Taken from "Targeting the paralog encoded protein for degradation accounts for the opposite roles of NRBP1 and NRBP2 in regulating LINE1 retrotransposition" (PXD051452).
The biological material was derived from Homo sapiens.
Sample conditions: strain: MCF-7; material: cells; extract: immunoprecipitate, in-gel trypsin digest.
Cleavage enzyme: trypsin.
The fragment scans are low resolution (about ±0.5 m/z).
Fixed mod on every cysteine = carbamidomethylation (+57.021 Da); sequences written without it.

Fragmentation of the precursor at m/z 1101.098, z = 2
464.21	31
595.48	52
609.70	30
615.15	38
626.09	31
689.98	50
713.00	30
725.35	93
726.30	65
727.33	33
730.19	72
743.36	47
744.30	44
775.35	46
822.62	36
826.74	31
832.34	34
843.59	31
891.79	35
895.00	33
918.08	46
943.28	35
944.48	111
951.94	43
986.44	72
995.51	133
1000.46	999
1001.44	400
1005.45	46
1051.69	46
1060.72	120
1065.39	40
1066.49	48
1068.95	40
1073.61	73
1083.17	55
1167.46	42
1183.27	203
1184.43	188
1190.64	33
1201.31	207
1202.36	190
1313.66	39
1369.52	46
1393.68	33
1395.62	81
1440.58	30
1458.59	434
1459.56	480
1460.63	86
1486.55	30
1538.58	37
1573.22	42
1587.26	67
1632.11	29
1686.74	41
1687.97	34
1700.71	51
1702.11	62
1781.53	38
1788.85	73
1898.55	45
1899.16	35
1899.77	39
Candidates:
  LVSISNEPM[+15.9949]DVPAGFLLVGVK (0.99)
Mods: oxidation on M9; Theoretical neutral mass: 2200.1813 Da; Bond coverage: 7 of 20; Species: Homo sapiens
Peak labels:
* 725.35 = b7-H2O
* 743.36 = b7
* 775.35 = y7
* 832.34 = y8
* 895.00 = y17++
* 995.51 = y19++
* 1000.46 = y10
* 1001.44 = y10 isotope
* 1183.27 = b11-H2O
* 1201.31 = b11
* 1202.36 = b11 isotope
* 1369.52 = b13
* 1440.58 = y14-H2O
* 1458.59 = y14
* 1459.56 = y14 isotope
* 1686.74 = b16
* 1788.85 = y17